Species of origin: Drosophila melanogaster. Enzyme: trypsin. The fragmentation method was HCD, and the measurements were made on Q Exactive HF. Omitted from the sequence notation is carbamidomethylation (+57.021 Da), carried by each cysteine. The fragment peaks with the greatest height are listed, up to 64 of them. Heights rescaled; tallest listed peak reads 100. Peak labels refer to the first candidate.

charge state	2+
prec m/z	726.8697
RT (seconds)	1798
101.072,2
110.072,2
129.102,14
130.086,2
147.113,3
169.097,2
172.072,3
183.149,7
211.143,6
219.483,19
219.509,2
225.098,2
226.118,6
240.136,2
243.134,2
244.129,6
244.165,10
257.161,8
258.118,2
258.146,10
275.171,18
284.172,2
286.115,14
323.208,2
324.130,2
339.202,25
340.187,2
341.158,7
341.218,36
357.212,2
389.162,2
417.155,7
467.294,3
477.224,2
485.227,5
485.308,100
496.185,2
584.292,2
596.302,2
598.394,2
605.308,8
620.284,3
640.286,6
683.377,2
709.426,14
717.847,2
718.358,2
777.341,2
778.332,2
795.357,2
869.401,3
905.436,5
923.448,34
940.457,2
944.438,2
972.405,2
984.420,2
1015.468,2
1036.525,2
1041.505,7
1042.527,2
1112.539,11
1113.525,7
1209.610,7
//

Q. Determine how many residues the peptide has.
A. It has 14 residues.

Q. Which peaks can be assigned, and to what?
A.
341.218	y3+
923.448	y9-NH3+
129.102	y1-H2O+
244.165	y2+
605.308	y12++
1209.610	y12+
226.118	b2-H2O+
244.129	b2+
147.113	y1+
596.302	y12-H2O++
240.136	internal AAP
323.208	y3-H2O+
130.086	y1-NH3+
101.072	imm Q
683.377	y7+
718.358	p-NH3++

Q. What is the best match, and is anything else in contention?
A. KDPATQEAEAAPPK
Match confidence: 0.99

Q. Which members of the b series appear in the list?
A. b2.

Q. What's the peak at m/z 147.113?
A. The ion at m/z 147.113 is y1+, corresponding to the last residue (K), charge 1+.